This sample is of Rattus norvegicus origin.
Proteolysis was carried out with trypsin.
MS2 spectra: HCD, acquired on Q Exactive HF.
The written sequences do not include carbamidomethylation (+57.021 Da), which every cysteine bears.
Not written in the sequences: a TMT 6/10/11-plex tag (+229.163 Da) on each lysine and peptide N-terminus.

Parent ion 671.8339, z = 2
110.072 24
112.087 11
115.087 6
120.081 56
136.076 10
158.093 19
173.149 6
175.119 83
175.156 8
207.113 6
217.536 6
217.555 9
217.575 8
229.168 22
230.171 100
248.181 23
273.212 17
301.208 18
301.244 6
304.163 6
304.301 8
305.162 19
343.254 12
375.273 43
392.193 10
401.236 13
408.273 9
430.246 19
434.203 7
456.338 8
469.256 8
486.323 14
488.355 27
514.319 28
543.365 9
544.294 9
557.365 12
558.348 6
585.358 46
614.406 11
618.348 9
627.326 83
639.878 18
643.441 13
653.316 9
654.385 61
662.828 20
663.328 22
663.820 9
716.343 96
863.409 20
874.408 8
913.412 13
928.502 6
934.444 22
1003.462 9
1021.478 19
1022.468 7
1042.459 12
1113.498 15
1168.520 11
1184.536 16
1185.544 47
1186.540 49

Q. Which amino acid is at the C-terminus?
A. Arginine, i.e. R.

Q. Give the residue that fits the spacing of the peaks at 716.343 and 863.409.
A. The difference is 147.066, which corresponds to phenylalanine (F), residue mass 147.068.

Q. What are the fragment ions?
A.
mz,ion
175.119,y1
627.326,y5
913.412,y8
1042.459,y9
301.208,b1
430.246,b2
544.294,b3
716.343,b5
863.409,b6
934.444,b7
1021.478,b8
158.093,y1-NH3
305.162,y2-NH3
392.193,y3-NH3
1003.462,b8-H2O
273.212,a1
662.828,precursor-H2O(2+)
663.328,precursor-NH3(2+)
112.087,Imm-R-NH3
120.081,Imm-F
230.171,whole tag

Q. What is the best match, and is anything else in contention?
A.
- AENGDFASFR	99%

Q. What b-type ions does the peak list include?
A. b1, b2, b3, b5, b6, b7 and b8.

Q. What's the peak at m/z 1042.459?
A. At m/z 1042.459 the ion is y9, which denotes the last 9 residues (ENGDFASFR), charge 1+.

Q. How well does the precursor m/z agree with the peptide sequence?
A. Calc. m/z 671.8331, error +1.2 ppm.

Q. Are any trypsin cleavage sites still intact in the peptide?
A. No, none.